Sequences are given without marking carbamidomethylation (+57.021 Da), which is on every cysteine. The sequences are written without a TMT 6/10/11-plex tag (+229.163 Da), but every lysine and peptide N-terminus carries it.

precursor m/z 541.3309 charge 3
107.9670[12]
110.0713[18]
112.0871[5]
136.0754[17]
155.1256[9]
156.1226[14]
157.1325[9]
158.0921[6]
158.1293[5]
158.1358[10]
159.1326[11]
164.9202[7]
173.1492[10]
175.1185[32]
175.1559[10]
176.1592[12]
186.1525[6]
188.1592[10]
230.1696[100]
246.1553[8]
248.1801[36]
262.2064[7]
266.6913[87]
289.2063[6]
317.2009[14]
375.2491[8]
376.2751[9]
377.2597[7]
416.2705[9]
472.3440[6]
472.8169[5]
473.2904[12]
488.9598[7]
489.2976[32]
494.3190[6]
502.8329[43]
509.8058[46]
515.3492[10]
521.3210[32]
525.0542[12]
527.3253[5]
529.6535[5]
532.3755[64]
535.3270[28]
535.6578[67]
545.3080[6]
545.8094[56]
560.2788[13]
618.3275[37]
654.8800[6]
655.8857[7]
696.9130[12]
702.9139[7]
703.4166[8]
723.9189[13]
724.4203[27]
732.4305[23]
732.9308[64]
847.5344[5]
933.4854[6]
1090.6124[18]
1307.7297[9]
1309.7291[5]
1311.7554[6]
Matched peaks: {"112.0871": "imm R-NH3", "158.0921": "y1-NH3", "175.1185": "y1", "230.1696": "intact tag", "266.6913": "y2++", "289.2063": "a1", "317.2009": "b1", "416.2705": "b2", "473.2904": "int(DK)", "494.3190": "y4-NH3++", "502.8329": "y4++", "515.3492": "y2-NH3", "532.3755": "y2", "535.3270": "precursor-H2O+++", "535.6578": "precursor-NH3+++", "545.8094": "b6++", "618.3275": "b4", "1090.6124": "b6"}
Best match: SVSDKDKR [95%]
Calculated mass: 1620.9768 Da | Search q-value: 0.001 | Protein match: E3 ubiquitin-protein ligase RBBP6 (Rbbp6, P97868) | Species: Mus musculus | Precursor neutral mass: 1620.971 Da | Order not fixed by the main ion series: S3-D4, K5-D6

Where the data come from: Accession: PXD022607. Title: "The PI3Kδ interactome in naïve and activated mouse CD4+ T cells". Species sampled: Mus musculus. Experimental condition: material: CD4+ T cell blasts; extract: streptavidin affinity purification; mixed: p110δ-AviTag vs control pull-down, unstimulated vs TCR-stimulated. The peptides come from proteins digested with trypsin. These are HCD spectra acquired on Q Exactive Plus.